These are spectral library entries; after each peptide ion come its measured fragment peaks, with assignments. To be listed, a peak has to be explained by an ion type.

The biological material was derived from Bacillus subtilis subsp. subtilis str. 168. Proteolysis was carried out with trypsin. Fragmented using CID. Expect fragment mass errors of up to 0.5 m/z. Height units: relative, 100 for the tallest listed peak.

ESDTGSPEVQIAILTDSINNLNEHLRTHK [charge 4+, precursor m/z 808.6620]
[415.12:4] [b4-H2O]
[541.25:4] [y4]
[886.20:100] [y23+++]
[896.77:19] [y15++]
[915.08:18] [y24+++]
[934.14:20] [y25+++]
[953.31:15] [y16++]
[1009.85:13] [y17++]
[1045.42:10] [y18++]
Posterior probability: 99%

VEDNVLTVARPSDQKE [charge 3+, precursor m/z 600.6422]
[201.10:3] [a2]
[229.05:4] [b2]
[404.21:3] [y3]
[458.32:2] [b4]
[515.45:3] [y9++]
[557.32:6] [b5]
[558.30:1] [b5 isotope]
[565.69:7] [y10++]
[588.77:4] [b11-H2O++]
[622.48:37] [y11++]
[672.06:8] [y12++]
[698.93:2] [b13++]
[703.32:5] [y6]
[704.34:1] [y6 isotope]
[728.80:6] [y13++]
[786.64:100] [y14++]
[851.17:21] [y15++]
Posterior probability: 99%